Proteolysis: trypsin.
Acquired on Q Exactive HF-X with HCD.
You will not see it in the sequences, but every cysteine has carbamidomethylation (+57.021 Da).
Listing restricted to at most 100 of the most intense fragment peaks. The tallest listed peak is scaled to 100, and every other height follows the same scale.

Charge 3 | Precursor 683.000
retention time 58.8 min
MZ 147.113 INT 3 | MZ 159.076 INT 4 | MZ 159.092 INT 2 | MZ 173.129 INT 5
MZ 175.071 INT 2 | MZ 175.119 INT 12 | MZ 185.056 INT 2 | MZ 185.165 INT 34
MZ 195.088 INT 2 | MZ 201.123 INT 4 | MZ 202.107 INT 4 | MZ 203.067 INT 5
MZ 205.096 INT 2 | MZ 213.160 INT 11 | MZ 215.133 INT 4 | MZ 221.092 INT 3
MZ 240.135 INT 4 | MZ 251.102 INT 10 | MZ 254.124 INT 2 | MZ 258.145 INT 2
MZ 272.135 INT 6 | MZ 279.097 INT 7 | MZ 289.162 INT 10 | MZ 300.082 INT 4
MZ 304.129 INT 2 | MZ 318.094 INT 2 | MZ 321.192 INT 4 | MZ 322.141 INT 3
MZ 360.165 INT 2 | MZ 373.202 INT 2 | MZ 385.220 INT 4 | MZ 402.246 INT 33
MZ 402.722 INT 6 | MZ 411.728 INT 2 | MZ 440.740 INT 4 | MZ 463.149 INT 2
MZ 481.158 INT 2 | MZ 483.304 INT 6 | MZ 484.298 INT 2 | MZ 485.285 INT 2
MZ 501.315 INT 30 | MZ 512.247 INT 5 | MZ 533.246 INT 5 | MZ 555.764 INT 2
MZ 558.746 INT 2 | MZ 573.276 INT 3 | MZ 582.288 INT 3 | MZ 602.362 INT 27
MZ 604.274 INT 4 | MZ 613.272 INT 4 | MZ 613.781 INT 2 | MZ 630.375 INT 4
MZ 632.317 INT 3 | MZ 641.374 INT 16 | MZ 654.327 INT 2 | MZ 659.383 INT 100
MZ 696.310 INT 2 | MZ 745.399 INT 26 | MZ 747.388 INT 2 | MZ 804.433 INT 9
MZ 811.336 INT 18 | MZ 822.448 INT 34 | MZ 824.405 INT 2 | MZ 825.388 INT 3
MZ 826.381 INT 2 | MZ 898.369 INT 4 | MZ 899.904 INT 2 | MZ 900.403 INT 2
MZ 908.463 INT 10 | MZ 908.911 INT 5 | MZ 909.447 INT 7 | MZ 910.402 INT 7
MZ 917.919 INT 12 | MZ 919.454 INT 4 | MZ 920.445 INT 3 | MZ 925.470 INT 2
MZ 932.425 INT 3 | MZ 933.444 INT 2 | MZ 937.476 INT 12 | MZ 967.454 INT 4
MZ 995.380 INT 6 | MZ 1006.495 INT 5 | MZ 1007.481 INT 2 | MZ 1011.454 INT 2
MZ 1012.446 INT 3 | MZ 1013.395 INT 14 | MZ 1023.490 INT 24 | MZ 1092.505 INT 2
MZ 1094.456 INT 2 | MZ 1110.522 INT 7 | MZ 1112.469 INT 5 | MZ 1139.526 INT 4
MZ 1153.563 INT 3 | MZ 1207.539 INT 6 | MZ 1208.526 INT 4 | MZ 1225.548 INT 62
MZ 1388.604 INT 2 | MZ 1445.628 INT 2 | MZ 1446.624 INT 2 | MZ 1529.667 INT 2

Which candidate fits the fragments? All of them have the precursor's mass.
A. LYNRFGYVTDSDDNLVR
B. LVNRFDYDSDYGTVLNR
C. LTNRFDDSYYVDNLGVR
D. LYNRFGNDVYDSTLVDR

Result: B, LVNRFDYDSDYGTVLNR.

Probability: 0.99
Ions assigned:
  659.38 y_6
  1225.55 b_10
  185.17 a_2
  822.45 y_7
  402.25 y_3
  501.32 y_4
  602.36 y_5
  745.40 b_6
  1023.49 b_8
  641.37 y_6-H2O
  917.92 y_15^2
  937.48 y_8
  175.12 y_1
  213.16 b_2
  251.10 int. DY-CO
  908.46 b_7
  289.16 y_2
  804.43 y_7-H2O
  279.10 int. DY
  1110.52 b_9
  1207.54 b_10-H2O
  483.30 b_4
  272.14 y_2-NH3
  402.72 y_7-H2O^2
  533.25 int. NRFD
  908.91 y_15-H2O^2
  203.07 int. DS
  173.13 int. TV-CO
  1006.50 y_9-H2O
  512.25 b_8^2
  1208.53 b_10-NH3
  967.45 y_16^2
  240.14 int. GTV-H2O
  385.22 y_3-NH3
  300.08 int. DSD-H2O
  159.08 int. GT
  201.12 int. TV
  630.38 b_5
  321.19 y_6-H2O^2
  1139.53 y_10
  604.27 b_10-H2O^2
  613.27 b_10^2
  221.09 int. YG
  322.14 int. YGT
  920.45 y_8-NH3
  1007.48 y_9-NH3
  1446.62 b_12 iso1
  304.13 int. YGT-H2O
  555.76 b_9^2
  481.16 int. DYDS
  1529.67 b_13-NH3
  1445.63 b_12
  258.15 int. GTV
  185.06 int. DS-H2O
  411.73 y_7^2
  1092.51 b_9-H2O
  175.07 int. DS-CO
  318.09 int. DSD
  1388.60 b_11
  373.20 b_6^2